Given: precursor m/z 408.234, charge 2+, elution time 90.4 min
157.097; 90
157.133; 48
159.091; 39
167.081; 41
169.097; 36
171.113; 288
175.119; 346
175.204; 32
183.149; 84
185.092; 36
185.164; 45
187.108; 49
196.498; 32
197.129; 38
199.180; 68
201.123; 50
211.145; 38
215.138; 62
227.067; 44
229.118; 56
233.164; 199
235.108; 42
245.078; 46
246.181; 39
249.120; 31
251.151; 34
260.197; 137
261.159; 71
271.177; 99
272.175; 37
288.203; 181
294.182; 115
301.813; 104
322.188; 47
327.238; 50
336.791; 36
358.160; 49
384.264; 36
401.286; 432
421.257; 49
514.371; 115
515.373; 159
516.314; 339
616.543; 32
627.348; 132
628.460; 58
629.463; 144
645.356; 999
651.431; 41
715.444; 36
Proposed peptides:
1. GLEDIIR (confidence 99%)
Molecular formula: C35H62N10O12
Calculated mass: 814.4549 Da
Explained intensity: 57%
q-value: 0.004
Organism: Aquifex aeolicus
Specificity: one end was not made by the enzyme
Order not fixed by the main ion series: G1-L2
What each peak is:
157.097; 90 n/a
157.133; 48 n/a
159.091; 39 n/a
167.081; 41 n/a
169.097; 36 n/a
171.113; 288 b2
175.119; 346 y1
175.204; 32 n/a
183.149; 84 n/a
185.092; 36 n/a
185.164; 45 n/a
187.108; 49 n/a
196.498; 32 n/a
197.129; 38 n/a
199.180; 68 n/a
201.123; 50 int(DI-28)
211.145; 38 n/a
215.138; 62 n/a
227.067; 44 int(ED-18)
229.118; 56 int(DI)
233.164; 199 n/a
235.108; 42 n/a
245.078; 46 int(ED)
246.181; 39 n/a
249.120; 31 n/a
251.151; 34 n/a
260.197; 137 n/a
261.159; 71 n/a
271.177; 99 y2-17
272.175; 37 n/a
288.203; 181 y2
294.182; 115 n/a
301.813; 104 n/a
322.188; 47 n/a
327.238; 50 n/a
336.791; 36 n/a
358.160; 49 int(LED)
384.264; 36 y3-17
401.286; 432 y3
421.257; 49 n/a
514.371; 115 n/a
515.373; 159 n/a
516.314; 339 y4
616.543; 32 n/a
627.348; 132 y5-18
628.460; 58 n/a
629.463; 144 n/a
645.356; 999 y5
651.431; 41 n/a
715.444; 36 n/a

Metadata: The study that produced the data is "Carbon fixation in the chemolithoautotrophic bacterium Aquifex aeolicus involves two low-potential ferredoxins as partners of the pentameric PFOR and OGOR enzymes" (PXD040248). Sample origin: Aquifex aeolicus. Sample details: strain: VF5; material: cells; medium: SME mineral medium with thiosulfate under H2/CO2; time: late exponential phase; extract: total protein extract (5% SDS), S-Trap digestion. Protein digestion was performed with trypsin. Instrument: Q Exactive, HCD.